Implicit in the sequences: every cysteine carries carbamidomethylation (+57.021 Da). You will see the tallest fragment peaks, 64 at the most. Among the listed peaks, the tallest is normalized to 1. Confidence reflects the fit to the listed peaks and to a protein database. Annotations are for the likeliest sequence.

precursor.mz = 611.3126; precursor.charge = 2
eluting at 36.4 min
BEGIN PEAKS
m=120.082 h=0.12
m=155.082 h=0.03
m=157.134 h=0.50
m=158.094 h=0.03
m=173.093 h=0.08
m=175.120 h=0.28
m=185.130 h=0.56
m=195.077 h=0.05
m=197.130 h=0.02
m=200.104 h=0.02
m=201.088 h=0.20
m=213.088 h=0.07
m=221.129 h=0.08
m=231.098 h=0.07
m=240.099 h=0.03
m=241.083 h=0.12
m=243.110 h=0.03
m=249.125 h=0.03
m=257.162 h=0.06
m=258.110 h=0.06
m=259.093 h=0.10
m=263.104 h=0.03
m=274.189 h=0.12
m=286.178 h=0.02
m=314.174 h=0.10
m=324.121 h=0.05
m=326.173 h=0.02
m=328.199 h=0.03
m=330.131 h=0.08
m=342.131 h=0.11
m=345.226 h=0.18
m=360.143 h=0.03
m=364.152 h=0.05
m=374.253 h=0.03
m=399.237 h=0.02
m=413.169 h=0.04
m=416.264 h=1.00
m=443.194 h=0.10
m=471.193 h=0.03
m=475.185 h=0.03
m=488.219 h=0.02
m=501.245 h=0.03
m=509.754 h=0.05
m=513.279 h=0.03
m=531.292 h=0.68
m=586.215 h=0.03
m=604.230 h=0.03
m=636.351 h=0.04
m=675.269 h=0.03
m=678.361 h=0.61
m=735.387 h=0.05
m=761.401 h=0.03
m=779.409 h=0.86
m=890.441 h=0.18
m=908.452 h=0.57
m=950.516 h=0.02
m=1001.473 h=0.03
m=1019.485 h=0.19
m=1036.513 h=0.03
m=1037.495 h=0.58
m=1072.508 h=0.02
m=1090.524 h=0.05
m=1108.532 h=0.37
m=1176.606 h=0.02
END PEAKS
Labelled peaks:
175.120,y1 +R
274.189,y2 +V
345.226,y3 +A
416.264,y4 +A
531.292,y5 +D
678.361,y6 +F
779.409,y7 +T
908.452,y8 +E
1037.495,y9 +Q[Deamidated]
1108.532,y10 +A
185.130,b2 +IA
314.174,b3 +Q[Deamidated]
158.094,y1-NH3
257.162,y2-NH3
328.199,y3-NH3
399.237,y4-NH3
513.279,y5-H2O
761.401,y7-H2O
890.441,y8-H2O
1019.485,y9-H2O
1090.524,y10-H2O
157.134,a2
286.178,a3
173.093,int. AQ[Deamidated]-CO
201.088,int. AQ[Deamidated]
213.088,int. ET-H2O
221.129,int. TF-CO
231.098,int. ET
241.083,int. Q[Deamidated]E-H2O
249.125,int. TF
258.110,int. DAA
259.093,int. Q[Deamidated]E
263.104,int. FD
330.131,int. AQ[Deamidated]E
342.131,int. Q[Deamidated]ET-H2O
360.143,int. Q[Deamidated]ET
364.152,int. TFD
120.082,immonium F
Candidate: IAQ[Deamidated]ETFDAAVR
Posterior probability: 99%
Precursor mass error: +5.7 ppm | Intensity explained: 90% | Cleavages seen: 10 of 10 | Protein match: Armadillo repeat-containing protein 6 (ARMC6, Q6NXE6) | Residues: 31-41 | Organism: Homo sapiens | Order taken from the database: none

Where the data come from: Sample: Homo sapiens. Protein digestion was performed with trypsin. Fragment ions were generated by HCD.